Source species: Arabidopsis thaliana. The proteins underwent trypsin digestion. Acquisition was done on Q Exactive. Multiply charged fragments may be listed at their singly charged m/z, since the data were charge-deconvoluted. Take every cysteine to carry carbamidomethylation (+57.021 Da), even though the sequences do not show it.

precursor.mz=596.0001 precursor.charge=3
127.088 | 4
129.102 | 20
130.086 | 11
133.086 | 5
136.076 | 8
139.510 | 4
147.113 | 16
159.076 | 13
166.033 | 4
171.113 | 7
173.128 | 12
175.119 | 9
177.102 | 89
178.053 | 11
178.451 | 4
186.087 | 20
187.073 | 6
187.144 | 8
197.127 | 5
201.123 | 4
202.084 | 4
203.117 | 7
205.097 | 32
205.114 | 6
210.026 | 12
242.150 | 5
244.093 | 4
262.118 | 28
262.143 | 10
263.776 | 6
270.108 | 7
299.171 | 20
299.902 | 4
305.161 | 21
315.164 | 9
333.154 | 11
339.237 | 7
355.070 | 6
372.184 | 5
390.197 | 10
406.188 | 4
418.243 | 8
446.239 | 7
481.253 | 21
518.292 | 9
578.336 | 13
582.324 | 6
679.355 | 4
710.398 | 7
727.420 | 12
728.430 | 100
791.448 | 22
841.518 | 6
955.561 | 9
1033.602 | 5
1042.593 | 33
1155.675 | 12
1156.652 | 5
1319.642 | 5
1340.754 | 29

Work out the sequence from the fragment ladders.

A precursor at m/z 596.0001 with charge 3+ means a neutral mass of 1784.978 Da.

y series, read from the C-terminus, beginning at water plus a proton (19.018):
y1 147.113: +128.095 = K
y2 262.143: +115.030 = D
y3 390.197: +128.054 = Q
y4 518.292: +128.095 = K
y6 728.430: +210.138 = a gap, perhaps L/I + P
y7 841.518: +113.088 = L/I
y8 955.561: +114.043 = N
y9 1042.593: +87.032 = S
y10 1155.675: +113.082 = L/I
y12 1340.754: +185.079 = a gap, perhaps A + N, or G + Q
From the last y ion to the intact peptide (MH+): 445.23 = a gap, left open

The b series goes from the N-terminus, and its starting value is a proton (1.007):
b2 205.097: +204.090 = a gap, perhaps F + G
b3 262.118: +57.021 = G
b4 333.154: +71.036 = A
b5 446.239: +113.085 = L/I

Result: (204.090 Da)GAL(185.079 Da)LSNL(210.138 Da)KQDK, incomplete where a mass is shown. Each L may be isoleucine.

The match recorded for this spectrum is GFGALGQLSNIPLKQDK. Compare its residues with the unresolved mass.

- GF: calculated 204.090, observed 204.090
- GQ: calculated 185.080, observed 185.079
- PL: calculated 210.137, observed 210.138
Peptide mass: 1784.978 Da (calculated).

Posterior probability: 99%
Peak identities:
* 728.430 = y6
* 177.102 = a2
* 1042.593 = y9
* 205.097 = b2
* 1340.754 = y12
* 262.118 = b3
* 791.448 = y15^2+
* 305.161 = a4
* 299.171 = internal-LGQ
* 186.087 = internal-GQ
* 129.102 = y1-H2O
* 147.113 = y1
* 578.336 = y10^2+
* 727.420 = y13^2+
* 173.128 = internal-LS-CO
* 1155.675 = y10
* 333.154 = b4
* 130.086 = y1-NH3
* 390.197 = y3
* 262.143 = y2
* 518.292 = y4
* 315.164 = internal-LSN
* 955.561 = y8
* 418.243 = a5
* 171.113 = internal-LG
* 339.237 = internal-PLK
* 446.239 = b5
* 841.518 = y7
* 582.324 = internal-PLKQD
* 242.150 = internal-QL
* 372.184 = y3-H2O
* 202.084 = internal-SN
* 244.093 = internal-QD
* 201.123 = internal-LS